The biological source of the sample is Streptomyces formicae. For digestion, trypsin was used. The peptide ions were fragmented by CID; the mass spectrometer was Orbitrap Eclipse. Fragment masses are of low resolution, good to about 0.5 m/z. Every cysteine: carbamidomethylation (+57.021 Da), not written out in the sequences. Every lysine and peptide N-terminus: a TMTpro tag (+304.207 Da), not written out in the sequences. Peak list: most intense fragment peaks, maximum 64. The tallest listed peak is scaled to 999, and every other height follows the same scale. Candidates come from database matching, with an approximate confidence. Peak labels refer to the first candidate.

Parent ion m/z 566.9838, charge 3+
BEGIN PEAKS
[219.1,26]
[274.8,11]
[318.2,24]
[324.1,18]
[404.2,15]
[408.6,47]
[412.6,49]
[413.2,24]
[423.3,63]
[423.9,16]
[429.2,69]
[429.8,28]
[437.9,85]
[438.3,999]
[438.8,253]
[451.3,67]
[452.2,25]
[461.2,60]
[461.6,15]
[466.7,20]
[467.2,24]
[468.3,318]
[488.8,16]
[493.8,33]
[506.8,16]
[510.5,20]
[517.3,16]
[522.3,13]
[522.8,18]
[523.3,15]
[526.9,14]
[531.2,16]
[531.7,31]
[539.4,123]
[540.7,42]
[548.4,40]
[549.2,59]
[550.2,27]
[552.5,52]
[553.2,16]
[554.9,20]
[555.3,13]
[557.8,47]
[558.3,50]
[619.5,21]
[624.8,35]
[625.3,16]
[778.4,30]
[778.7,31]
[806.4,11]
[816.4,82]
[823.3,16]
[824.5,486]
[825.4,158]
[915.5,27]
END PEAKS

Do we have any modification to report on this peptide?
No, none.

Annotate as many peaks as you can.
451.3 = y1; 552.5 = y2; 778.7 = y4; 438.3 = y5²⁺; 824.5 = b4; 624.8 = b8²⁺; 452.2 = y1 13C; 825.4 = b4 13C

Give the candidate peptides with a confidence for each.
WEGFPPETK (99%)

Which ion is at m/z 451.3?
At m/z 451.3: y1, corresponding to the last residue (K), charge 1+.